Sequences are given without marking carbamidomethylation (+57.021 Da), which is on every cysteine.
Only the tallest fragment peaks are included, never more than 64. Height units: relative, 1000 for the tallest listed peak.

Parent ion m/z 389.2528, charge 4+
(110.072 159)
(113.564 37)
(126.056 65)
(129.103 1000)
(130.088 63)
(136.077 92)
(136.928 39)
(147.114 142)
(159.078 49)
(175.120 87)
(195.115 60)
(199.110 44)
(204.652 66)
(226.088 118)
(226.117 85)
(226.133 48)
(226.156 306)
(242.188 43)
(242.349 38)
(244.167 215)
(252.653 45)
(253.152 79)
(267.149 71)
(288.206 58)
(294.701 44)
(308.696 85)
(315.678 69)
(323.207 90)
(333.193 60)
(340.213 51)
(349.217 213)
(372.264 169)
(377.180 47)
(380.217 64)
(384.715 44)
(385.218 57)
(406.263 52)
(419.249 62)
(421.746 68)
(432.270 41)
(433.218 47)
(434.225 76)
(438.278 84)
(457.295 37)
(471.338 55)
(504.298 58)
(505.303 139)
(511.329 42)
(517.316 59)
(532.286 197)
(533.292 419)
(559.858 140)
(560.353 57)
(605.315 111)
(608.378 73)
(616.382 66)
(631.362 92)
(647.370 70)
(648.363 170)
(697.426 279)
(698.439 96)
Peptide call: IKPPPPKVPEVPKK - 0.98
PTMs: none
Calculated mass: 1552.9705 Da
Precursor mass error: +7.5 ppm
Backbone bonds with an ion: 8 of 13
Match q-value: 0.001
Species: Pogona vitticeps
What each peak is:
129.103: y1-H2O
130.088: y1-NH3
147.114: y1
242.188: b2
340.213: y6-H2O 2+
349.217: y6 2+
372.264: y3
438.278: y12 3+
471.338: y4
511.329: y9 2+
517.316: int(PPPPK)
559.858: y10 2+
608.378: y11 2+
697.426: y6

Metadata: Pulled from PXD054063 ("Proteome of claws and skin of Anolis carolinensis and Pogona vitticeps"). The study's record names Anolis carolinensis and Pogona vitticeps. Conditions of this sample: material: back skin. Protease for the digest: trypsin. The spectra come from Orbitrap Exploris 480, and fragmentation was by HCD.